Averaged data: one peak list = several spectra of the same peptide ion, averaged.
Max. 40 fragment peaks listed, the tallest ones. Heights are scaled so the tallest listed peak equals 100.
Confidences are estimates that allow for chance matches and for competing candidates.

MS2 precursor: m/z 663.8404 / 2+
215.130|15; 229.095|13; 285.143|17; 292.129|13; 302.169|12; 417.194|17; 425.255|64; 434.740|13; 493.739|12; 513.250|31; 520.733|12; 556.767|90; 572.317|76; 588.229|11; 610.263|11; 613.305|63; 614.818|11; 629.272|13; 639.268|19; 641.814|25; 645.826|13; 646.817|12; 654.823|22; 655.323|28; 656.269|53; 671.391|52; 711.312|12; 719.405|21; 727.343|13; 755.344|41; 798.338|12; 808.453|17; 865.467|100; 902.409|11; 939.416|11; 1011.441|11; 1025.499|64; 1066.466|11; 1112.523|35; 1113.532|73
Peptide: TLSC(cam)GHVFHLR
Estimated probability: 0.99
Elemental formula: C58H91N19O15S | Calculated monoisotopic mass: 1325.6663 Da | Share of listed intensity explained: 67% | Bond coverage: 8 of 10 | Order not shown by the fragments: H9-R11
Peak assignments: 302.17 is b3, 425.26 is y3, 513.25 is y8^2+, 556.77 is y9^2+, 572.32 is y4, 613.31 is y10^2+, 654.82 is prec-H2O^2+, 655.32 is prec-NH3^2+, 656.27 is b6, 671.39 is y5, 727.34 is a7, 755.34 is b7, 808.45 is y6, 865.47 is y7, 902.41 is b8, 1025.50 is y8, 1112.52 is y9

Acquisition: Sample organism: Zea mays. Which fragmentation method? CID.